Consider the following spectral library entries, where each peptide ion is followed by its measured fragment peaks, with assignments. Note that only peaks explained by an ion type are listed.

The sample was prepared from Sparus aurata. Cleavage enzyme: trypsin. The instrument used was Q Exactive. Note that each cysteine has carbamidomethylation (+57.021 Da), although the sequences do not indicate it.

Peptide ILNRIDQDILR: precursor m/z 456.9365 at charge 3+
mass = 101.071 i = 80 ann = immonium Q
mass = 112.087 i = 58 ann = immonium R-NH3
mass = 158.092 i = 74 ann = y1-NH3
mass = 175.118 i = 377 ann = y1
mass = 199.179 i = 303 ann = a2
mass = 227.174 i = 108 ann = b2
mass = 271.175 i = 50 ann = y2-NH3
mass = 288.201 i = 86 ann = y2
mass = 384.233 i = 39 ann = internal LNR
mass = 401.284 i = 234 ann = y3
mass = 499.259 i = 111 ann = internal NRID
mass = 516.313 i = 78 ann = y4
mass = 563.301 i = 129 ann = y9-NH3 2+
mass = 571.814 i = 647 ann = y9 2+
mass = 619.350 i = 45 ann = y10-H2O 2+
mass = 619.845 i = 70 ann = y10-NH3 2+
mass = 620.345 i = 72 ann = y10-NH3 2+ M+1
mass = 627.342 i = 35 ann = y5-NH3
mass = 628.356 i = 999 ann = y10 2+
mass = 644.368 i = 171 ann = y5
mass = 759.397 i = 74 ann = y6
mass = 872.478 i = 83 ann = y7
mass = 968.508 i = 65 ann = b8
Est. probability: 0.99